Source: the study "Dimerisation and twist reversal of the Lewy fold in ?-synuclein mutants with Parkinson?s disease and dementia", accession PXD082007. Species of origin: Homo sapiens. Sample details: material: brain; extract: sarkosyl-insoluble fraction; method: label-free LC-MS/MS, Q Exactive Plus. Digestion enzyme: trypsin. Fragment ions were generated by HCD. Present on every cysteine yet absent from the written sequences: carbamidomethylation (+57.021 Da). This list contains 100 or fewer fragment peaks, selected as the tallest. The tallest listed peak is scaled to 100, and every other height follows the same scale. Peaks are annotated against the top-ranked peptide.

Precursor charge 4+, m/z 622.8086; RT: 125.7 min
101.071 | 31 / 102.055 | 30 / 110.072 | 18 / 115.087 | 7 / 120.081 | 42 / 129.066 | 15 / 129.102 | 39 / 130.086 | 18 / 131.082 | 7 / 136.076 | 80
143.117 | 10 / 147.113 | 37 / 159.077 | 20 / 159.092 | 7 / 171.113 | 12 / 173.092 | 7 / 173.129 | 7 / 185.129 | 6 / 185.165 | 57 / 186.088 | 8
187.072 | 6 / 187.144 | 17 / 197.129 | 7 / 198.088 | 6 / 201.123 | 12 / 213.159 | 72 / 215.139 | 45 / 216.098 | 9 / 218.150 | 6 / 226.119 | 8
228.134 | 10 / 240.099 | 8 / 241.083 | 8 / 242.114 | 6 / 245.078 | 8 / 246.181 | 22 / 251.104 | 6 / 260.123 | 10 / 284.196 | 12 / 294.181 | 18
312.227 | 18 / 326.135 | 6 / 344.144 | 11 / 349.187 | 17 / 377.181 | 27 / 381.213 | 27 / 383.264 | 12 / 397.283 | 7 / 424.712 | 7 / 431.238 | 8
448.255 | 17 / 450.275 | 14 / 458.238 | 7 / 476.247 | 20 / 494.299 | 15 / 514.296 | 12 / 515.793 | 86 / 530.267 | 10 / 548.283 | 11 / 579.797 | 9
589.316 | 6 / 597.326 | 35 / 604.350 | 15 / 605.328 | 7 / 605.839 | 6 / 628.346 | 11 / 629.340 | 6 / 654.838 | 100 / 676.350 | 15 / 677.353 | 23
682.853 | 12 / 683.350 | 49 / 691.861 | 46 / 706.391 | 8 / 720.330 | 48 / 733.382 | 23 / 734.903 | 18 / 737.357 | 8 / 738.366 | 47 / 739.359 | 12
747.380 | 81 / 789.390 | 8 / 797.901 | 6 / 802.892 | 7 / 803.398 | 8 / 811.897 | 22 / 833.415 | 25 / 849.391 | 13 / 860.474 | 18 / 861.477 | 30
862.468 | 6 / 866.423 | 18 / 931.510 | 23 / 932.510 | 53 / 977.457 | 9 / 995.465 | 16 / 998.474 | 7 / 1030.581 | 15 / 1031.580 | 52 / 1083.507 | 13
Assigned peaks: 101.071 Imm-Q, 102.055 Imm-E, 120.081 Imm-F, 129.102 a2, 130.086 y1-NH3, 136.076 Imm-Y, 147.113 y1, 294.181 y2, 381.213 y3, 424.712 y7-H2O++, 494.299 y4, 515.793 b9++, 597.326 b10++, 605.328 y5-H2O, 654.838 b11++, 683.350 b12++, 738.366 y6, 747.380 b13++, 802.892 b14-H2O++, 803.398 b14-H2O++ 13C, 811.897 b14++, 849.391 y7-NH3, 866.423 y7, 977.457 y8-H2O, 995.465 y8, 1030.581 b9
Putative peptide: GVRVRALYDYDGQEQDELSFK
Assignment confidence: 99%
Modifications: none
Molecular formula: C109H166N30O37
Calculated mass: 2487.2030 Da
Explained intensity: 43%
Bonds covered: 11 of 20
Protein: Protein kinase C and casein kinase substrate in neurons protein 1 (PACSIN1, Q9BY11)
Position in protein: 387-407
Precursor neutral mass: 2487.205 Da
Likely co-fragmented peptide: VLVALASEELAK/2 at m/z 621.87, with 213.159 b2, 218.150 y2, 312.227 b3, 383.264 b4, 589.316 y5, 676.350 y6, 860.474 y8, 931.510 y9